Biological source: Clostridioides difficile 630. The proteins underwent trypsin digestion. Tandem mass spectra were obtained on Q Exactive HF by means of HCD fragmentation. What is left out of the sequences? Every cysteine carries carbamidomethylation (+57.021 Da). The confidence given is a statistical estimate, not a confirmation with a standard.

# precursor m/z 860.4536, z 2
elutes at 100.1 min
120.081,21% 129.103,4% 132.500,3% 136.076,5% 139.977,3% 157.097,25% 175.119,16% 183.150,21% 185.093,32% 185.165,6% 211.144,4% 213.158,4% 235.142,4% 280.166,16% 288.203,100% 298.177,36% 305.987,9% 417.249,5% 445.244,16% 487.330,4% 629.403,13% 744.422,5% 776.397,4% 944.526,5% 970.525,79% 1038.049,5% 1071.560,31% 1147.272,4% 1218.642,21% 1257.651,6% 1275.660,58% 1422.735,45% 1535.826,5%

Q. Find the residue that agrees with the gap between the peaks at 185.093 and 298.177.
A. Observed 113.084, residue mass 113.084, matched to leucine or isoleucine (L/I).

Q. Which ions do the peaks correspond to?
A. y1 (175.119), y2 (288.203), y5 (629.403), y6 (744.422), y8 (970.525), y9 (1071.560), y10 (1218.642), y11 (1275.660), y12 (1422.735), y13 (1535.826), b2 (185.093), b3 (298.177), b4 (445.244), y11-H2O (1257.651), b3-H2O (280.166), a2 (157.097), a4 (417.249), internal-PI-CO (183.150), internal-PI (211.144), imm(F) (120.081)

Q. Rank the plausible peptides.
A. SPIFGFTPEDLIDIR
Certainty: very strong, 99%
Also possible: none